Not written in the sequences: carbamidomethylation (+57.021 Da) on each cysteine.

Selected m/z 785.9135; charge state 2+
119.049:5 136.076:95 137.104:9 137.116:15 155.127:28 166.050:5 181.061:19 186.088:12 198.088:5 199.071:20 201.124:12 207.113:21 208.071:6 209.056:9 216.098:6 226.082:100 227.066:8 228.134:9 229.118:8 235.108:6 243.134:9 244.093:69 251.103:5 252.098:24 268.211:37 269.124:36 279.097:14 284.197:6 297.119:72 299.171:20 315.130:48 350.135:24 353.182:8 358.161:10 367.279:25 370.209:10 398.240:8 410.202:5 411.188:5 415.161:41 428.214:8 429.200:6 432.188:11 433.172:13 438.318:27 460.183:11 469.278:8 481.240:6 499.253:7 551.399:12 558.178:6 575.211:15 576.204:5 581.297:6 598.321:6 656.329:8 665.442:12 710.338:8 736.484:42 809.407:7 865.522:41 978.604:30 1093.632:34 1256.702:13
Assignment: ENAYDLEANLAVLK[Label:13C(6)15N(2)] (confident, 99%)
Mods: a heavy SILAC label on K14
Elemental formula: C63[13C]6H111N15[15N]2O24
Calculated monoisotopic mass: 1569.8130 Da
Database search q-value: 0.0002
Species: Homo sapiens
Precursor neutral mass: 1569.812 Da
Stretches of unproven order: E1-N2
Labelled peaks: Imm-Y = 136.076 | y1-H2O+ = 137.116 | y1+ = 155.127 | int NA = 186.088 | int DL-CO = 201.124 | int AY-CO = 207.113 | a2+ = 216.098 | b2-H2O+ = 226.082 | b2-NH3+ = 227.066 | int NL = 228.134 | int DL = 229.118 | int AY = 235.108 | int LE = 243.134 | b2+ = 244.093 | int YD-CO = 251.103 | y2+ = 268.211 | int YD = 279.097 | int LAV = 284.197 | b3-H2O+ = 297.119 | int ANL = 299.171 | b3+ = 315.130 | int AYD = 350.135 | int DLE = 358.161 | y3+ = 367.279 | int ANLA = 370.209 | int NLAV = 398.240 | int LEAN = 428.214 | int DLEA = 429.200 | y4+ = 438.318 | b4-H2O+ = 460.183 | y5+ = 551.399 | b5-H2O+ = 575.211 | y6+ = 665.442 | y7+ = 736.484 | y8+ = 865.522 | y9+ = 978.604 | y10+ = 1093.632 | y11+ = 1256.702

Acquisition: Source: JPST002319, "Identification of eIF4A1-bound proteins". The sample was prepared from Homo sapiens. Sample conditions: strain: HEK293; material: cells; extract: streptavidin pulldown; silac mix: light naive cells vs heavy SBP-tagged eIF4A1-expressing cells. Proteins were subjected to digestion with trypsin. For these measurements the instrument was Q Exactive.